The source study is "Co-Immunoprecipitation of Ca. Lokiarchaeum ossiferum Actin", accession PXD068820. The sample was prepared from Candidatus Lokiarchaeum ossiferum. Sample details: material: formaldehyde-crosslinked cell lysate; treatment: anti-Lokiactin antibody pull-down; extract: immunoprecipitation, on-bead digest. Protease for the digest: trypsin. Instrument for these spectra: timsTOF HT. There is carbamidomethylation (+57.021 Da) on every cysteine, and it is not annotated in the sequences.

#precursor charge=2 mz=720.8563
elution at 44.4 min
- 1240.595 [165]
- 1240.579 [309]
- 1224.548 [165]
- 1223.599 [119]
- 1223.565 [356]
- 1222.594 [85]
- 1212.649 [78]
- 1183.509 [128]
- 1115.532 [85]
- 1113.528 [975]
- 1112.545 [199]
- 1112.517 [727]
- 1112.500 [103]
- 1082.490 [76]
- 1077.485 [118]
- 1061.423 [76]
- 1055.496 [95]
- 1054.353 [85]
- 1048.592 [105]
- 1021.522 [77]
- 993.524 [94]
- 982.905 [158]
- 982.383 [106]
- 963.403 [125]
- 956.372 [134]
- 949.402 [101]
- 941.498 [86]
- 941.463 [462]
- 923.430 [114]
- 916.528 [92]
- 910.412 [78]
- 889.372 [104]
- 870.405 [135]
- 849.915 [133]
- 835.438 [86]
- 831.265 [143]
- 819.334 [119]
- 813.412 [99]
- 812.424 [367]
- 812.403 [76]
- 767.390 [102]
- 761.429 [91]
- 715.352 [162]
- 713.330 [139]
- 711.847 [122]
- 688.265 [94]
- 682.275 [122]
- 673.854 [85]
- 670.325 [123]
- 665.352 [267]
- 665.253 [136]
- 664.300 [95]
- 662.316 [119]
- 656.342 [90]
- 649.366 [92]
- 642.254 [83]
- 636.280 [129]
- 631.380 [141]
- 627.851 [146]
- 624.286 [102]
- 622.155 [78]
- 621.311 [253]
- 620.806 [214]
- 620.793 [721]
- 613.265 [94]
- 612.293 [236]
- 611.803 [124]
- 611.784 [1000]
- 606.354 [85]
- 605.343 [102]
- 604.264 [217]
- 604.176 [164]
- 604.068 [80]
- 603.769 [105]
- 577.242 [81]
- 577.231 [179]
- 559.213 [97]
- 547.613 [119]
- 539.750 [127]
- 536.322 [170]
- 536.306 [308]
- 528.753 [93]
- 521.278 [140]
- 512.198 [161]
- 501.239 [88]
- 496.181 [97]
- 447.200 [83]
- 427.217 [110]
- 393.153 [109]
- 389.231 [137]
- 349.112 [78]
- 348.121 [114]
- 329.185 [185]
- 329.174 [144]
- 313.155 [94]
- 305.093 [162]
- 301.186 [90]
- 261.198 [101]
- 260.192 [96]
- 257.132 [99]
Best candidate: TVQGNEFEFEIK, 99%
Error: +3.3 ppm | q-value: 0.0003 | Organism: Candidatus Lokiarchaeum | Residues the ladder does not order: F9-E10, I11-K12
Interpreted peaks: [(260.19, "y2"), (301.19, "a3"), (329.19, "b3"), (536.31, "y4"), (611.78, "y10-H2O++"), (612.29, "y10-NH3++"), (620.79, "y10++"), (665.35, "y5"), (670.33, "y11++"), (711.85, "prec-H2O++"), (812.42, "y6"), (941.46, "y7"), (1055.50, "y8"), (1112.52, "y9"), (1113.53, "y9 13C"), (1222.59, "y10-H2O"), (1223.57, "y10-NH3"), (1223.60, "y10-H2O 13C"), (1240.58, "y10")]